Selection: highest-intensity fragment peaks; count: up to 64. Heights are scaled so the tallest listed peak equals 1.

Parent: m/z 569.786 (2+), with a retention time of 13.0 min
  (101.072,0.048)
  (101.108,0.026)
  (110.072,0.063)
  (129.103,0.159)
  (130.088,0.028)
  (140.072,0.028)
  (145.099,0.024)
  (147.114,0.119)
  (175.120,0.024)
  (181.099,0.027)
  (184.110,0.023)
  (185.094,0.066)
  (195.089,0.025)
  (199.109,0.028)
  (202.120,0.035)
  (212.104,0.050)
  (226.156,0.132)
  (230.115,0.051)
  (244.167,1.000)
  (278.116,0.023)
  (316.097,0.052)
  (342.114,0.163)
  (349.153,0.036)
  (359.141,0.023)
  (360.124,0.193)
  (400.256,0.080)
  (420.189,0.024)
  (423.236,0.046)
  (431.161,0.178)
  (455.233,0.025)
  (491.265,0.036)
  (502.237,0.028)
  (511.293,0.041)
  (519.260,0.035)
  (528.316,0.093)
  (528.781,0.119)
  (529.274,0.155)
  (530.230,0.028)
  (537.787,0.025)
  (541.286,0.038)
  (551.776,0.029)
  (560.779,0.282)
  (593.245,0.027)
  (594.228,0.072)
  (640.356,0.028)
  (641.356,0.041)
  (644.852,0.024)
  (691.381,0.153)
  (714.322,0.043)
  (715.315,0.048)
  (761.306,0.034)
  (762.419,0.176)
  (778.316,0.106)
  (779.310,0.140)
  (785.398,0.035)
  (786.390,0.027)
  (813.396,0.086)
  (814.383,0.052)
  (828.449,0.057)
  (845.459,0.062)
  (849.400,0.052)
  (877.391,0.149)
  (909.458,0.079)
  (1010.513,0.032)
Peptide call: QTM[Oxidation]AYQGVPK
Certainty: 0.99
PTMs: oxidation on M3; Molecular formula: C49H79N13O16S; Matched intensity: 70%; Bond coverage: 8 of 9; Order not fixed by the main ion series: G7-V8
Annotated peaks: y_1 = 147.114, y_2 = 244.167, y_4 = 400.256, y_5 = 528.316, y_6 = 691.381, y_7 = 762.419, y_8 = 909.458, y_8^2 = 455.233, y_9 = 1010.513, b_2 = 230.115, y_1-H2O = 129.103, y_1-NH3 = 130.088, y_2-H2O = 226.156, y_5-NH3 = 511.293, y_8-CH4SO = 845.459, b_2-H2O = 212.104, b_3-H2O = 359.141, b_3-NH3 = 360.124, b_4-NH3 = 431.161, b_5-H2O = 593.245, b_5-NH3 = 594.228, b_7-H2O = 778.316, b_7-NH3 = 779.310, b_8-H2O = 877.391, a_1 = 101.072, a_2 = 202.120, a_3 = 349.153, parent-CH4SO^2 = 537.787, parent-H2O^2 = 560.779, internal-AYQG = 420.189, imm. K = 101.108

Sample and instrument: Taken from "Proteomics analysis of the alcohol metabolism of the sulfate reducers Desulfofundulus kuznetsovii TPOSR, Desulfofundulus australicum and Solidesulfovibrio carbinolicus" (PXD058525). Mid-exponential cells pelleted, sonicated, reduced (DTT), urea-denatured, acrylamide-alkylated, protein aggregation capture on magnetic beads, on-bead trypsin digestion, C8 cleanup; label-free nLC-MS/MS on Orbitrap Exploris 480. Experimental condition: material: cells; genotype: wild type; treatment: electron donor: methanol; dose: 20 mM; medium: sulfate basal medium with cobalt and vitamin B12; time: mid-exponential phase. Digest: trypsin. Mass spectrometer: Orbitrap Exploris 480. Fragmentation method: HCD.